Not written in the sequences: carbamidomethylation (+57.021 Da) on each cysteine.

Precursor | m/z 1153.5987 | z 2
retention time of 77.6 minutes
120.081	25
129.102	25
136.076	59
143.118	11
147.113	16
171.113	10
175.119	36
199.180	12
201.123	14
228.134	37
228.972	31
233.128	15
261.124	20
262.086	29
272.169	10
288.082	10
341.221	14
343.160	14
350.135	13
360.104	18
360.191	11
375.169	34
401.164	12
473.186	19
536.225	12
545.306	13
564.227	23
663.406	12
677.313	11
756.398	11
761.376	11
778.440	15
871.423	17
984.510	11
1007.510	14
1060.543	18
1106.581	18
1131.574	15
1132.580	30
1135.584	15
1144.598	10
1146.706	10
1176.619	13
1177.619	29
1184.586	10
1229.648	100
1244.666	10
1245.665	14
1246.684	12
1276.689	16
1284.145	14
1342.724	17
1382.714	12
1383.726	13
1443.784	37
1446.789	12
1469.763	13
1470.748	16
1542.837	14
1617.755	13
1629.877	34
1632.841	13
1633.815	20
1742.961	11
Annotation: 175.119 is y_1, 1132.580 is y_12, 1229.648 is y_13, 1342.724 is y_14, 1443.784 is y_15, 1542.837 is y_16, 1629.877 is y_17, 1742.961 is y_18, 288.082 is b_3, 401.164 is b_4, 564.227 is b_5, 677.313 is b_6, 1144.598 is precursor-H2O++, 136.076 is immonium Y
Top hit: N[Deamidated]GDLYISVTLPSLEVGTVGGGTR (probable)
Modifications: deamidation on N1; Chemical formula: C100H164N26O36; Share of listed intensity explained: 34%; Cleavages seen: 10 of 22; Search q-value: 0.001; Neutral mass: 2305.183 Da

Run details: Experimental condition: organism: Metallosphaera javensis and Candidatus Micrarchaeota ARM-1; material: whole cells; treatment: co-culture with symbiont ARM-1. For digestion, trypsin was used. Instrument = Orbitrap Exploris 480; fragmentation = HCD.